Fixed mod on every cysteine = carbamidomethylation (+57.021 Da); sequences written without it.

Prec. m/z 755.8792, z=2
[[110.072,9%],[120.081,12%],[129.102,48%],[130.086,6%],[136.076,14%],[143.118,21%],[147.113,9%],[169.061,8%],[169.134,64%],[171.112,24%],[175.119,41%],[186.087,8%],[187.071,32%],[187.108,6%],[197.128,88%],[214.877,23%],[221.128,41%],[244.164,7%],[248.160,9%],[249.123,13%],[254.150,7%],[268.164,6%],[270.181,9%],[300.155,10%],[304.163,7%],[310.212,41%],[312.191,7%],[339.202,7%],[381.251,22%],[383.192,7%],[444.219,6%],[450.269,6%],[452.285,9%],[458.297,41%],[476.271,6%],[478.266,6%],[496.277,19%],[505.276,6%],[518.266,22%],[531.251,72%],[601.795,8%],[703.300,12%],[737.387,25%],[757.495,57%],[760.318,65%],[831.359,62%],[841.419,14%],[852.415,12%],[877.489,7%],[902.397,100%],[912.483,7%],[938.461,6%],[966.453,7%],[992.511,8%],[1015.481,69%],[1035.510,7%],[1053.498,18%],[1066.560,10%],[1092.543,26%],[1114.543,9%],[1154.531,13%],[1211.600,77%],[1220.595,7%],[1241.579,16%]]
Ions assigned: 175.12: y1 +R, 444.22: y4 +GPD, 531.25: y5 +S, 703.30: y7 +GN[Deamidated], 760.32: y8 +G, 831.36: y9 +A, 902.40: y10 +A, 1015.48: y11 +I, 1114.54: y12 +V, 1211.60: y13 +P, 187.07: b2 +EG, 300.16: b3 +I, 496.28: b5 +PV, 169.06: b2-H2O, 478.27: b5-H2O, 143.12: int(GI-CO), 169.13: int(PV-CO), 171.11: int(GI), 186.09: int(AGG), 197.13: int(PV), 268.16: int(GIP), 310.21: int(IPV), 381.25: int(PVIA), 452.29: int(PVIAA)
ID: EGIPVIAAGGN[Deamidated]SGPDR
Probability: 98%
Modified residues: deamidation on N11; Elemental formula: C63H103N19O24; Error: +1.0 ppm; Intensity explained: 60%; Bonds covered: 11 of 15; Protein's organism: Brachypodium distachyon; Observed mass: 1509.744 Da

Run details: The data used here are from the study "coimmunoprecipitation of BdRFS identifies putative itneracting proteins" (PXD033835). Sampled organism(s): Brachypodium distachyon. Sample details: material: leaf; health: healthy; extract: co-immunoprecipitation eluate, in-gel trypsin digest. The digestion used trypsin. Measurements were performed with Q Exactive HF as the instrument. The peak lists were processed by MaxQuant, which moves fragments of known charge to their 1+ m/z.